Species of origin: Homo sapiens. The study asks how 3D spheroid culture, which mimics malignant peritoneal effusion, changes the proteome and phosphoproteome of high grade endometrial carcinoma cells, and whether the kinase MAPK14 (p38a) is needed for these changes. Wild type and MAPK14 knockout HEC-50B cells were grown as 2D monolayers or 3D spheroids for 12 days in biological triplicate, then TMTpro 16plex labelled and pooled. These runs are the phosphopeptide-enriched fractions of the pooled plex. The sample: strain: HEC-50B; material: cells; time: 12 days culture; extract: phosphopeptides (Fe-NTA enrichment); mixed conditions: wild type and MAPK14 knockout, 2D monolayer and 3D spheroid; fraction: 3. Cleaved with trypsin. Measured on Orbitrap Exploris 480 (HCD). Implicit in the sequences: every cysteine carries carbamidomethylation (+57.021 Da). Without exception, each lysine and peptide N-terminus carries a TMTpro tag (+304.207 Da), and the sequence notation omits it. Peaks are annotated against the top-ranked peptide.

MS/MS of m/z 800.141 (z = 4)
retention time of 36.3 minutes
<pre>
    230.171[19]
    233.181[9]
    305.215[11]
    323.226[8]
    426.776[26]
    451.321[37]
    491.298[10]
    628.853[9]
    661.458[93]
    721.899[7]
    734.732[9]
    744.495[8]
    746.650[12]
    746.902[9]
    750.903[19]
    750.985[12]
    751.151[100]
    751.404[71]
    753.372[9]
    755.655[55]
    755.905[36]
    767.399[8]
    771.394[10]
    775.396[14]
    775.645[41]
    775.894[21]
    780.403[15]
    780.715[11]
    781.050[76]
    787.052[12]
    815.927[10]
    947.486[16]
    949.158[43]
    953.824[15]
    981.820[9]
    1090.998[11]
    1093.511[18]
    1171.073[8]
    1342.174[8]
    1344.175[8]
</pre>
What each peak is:
451.321  y1 +K
661.458  y3 +PI
426.776  b2²⁺ +KD
491.298  b3²⁺ +E
628.853  b6²⁺ +TSS
780.403  b9²⁺ +SSE
815.927  b10²⁺ +A
744.495  y4-H3PO4
771.394  b9-H2O²⁺
775.645  precursor-H3PO4⁴⁺
305.215  intact tag
775.894  precursor-H3PO4⁴⁺ M+1
First choice: KDETSSSSEANS[Phospho]RCQT[Phospho]PIK
Confidence: 80%
Also possible: none found
Neutral mass: 3196.535 Da